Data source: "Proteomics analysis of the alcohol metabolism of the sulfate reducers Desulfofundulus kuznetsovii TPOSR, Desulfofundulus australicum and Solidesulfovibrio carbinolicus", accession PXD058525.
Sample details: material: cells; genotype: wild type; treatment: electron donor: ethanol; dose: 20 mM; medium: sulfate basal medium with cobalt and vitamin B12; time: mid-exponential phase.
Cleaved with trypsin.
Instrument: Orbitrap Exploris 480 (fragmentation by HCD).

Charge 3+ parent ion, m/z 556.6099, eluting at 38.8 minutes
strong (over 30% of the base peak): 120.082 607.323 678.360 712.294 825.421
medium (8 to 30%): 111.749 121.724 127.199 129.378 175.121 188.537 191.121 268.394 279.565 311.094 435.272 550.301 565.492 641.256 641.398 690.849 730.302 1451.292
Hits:
  AGTGGDEAALFAGDLFR	90%
Chemical formula: C73H110N20O25; Precursor error: +7.6 ppm; Share of listed intensity explained: 78%; Bond coverage: 7 of 16; Protein match: Peptide chain release factor 1 (prfA, A0A4P6HP45); Protein positions: 115-131; Residues the ladder does not order: A1-A9, L15-F16
Peak identities:
- y5, 607.323
- Imm-F, 120.082
- y7, 825.421
- y6, 678.360
- b9-H2O, 712.294
- y3, 435.272
- b8-H2O, 641.256
- b9, 730.302
- y1, 175.121
- y4, 550.301